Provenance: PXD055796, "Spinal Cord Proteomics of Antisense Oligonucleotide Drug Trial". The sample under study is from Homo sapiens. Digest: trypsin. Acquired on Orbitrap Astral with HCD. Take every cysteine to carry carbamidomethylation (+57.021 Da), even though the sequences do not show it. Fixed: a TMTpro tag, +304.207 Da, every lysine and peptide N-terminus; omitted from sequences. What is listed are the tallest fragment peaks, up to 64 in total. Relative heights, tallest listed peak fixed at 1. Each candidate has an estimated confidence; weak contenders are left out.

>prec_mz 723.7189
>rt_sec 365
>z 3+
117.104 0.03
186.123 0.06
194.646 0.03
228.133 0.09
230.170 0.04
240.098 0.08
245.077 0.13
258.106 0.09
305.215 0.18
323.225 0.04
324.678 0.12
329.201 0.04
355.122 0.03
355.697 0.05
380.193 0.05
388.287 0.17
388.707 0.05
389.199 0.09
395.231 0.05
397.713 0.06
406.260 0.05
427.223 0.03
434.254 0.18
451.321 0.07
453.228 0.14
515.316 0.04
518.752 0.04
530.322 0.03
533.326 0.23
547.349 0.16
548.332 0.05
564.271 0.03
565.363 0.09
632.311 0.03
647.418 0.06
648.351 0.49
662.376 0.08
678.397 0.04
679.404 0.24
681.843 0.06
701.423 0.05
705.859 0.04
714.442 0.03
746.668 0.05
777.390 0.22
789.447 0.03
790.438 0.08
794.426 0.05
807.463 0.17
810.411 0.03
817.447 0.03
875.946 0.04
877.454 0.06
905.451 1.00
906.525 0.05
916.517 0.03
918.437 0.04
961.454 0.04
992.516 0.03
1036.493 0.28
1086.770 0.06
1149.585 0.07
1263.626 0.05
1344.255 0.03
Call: EVDEQMLNVQNKN
Match confidence: confident
PTMs: only the fixed ones | Formula: C79[13C]14H155N21[15N]4O31S | Monoisotopic mass: 2168.1393 Da | Precursor mass error: -2.0 ppm | Share of listed intensity explained: 68% | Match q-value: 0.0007 | Measured neutral mass: 2168.135 Da | Order taken from the database: K12-N13
Annotated peaks: y2 565.363, y3 679.404, y4 807.463, y5 906.525, b1 434.254, b2 533.326, b3 648.351, b4 777.390, b5 905.451, b6 1036.493, b7 1149.585, b8 1263.626, y2-H2O 547.349, y2-NH3 548.332, y3-NH3 662.376, y4-H2O 789.447, y4-NH3 790.438, y11-NH3^2 810.411, b2-H2O 515.316, a1 406.260, a5 877.454, LN internal 228.133, EQ-H2O internal 240.098, DE internal 245.077, EQ internal 258.106, whole tag 305.215